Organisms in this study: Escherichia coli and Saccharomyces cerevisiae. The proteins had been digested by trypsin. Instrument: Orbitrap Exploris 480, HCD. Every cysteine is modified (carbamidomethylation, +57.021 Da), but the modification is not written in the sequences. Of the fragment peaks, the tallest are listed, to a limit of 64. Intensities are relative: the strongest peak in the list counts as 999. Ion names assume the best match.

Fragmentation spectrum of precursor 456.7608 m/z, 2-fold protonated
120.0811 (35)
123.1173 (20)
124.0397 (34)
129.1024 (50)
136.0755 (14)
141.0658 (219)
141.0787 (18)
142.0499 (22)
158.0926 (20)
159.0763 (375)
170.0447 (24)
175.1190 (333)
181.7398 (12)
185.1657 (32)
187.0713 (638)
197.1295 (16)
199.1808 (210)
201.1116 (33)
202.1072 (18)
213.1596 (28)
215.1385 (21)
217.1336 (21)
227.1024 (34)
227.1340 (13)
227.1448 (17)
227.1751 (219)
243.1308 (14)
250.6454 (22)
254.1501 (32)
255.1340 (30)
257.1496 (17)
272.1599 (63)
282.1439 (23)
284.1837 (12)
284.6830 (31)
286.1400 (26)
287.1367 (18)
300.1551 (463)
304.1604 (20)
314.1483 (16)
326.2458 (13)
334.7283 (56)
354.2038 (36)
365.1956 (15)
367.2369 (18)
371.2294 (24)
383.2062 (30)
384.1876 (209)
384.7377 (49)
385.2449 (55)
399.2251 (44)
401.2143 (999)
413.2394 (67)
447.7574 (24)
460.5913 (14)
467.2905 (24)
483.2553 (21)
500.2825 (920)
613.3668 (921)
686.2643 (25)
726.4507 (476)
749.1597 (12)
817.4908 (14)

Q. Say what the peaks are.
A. y1 (175.12); y2 (304.16); y3 (401.21); y4 (500.28); y4++ (250.65); y5 (613.37); y6 (726.45); b2 (187.07); b3 (300.16); b4 (413.24); y1-NH3 (158.09); y2-NH3 (287.14); y3-H2O (383.21); y3-NH3 (384.19); y4-NH3 (483.26); b3-H2O (282.14); a2 (159.08); a3 (272.16); a4 (385.24); prec-H2O++ (447.76); LV-CO internal (185.17); VP internal (197.13); LL-CO internal (199.18); LV internal (213.16); PE internal (227.10); LL internal (227.18); LLV internal (326.25)

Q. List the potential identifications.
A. GELLVPER
Conf.: near certain, 99%

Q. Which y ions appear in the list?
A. y1, y2, y3, y4, y5 and y6.

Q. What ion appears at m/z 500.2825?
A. m/z 500.2825 corresponds to y4, i.e. the last 4 residues (VPER), charge 1+.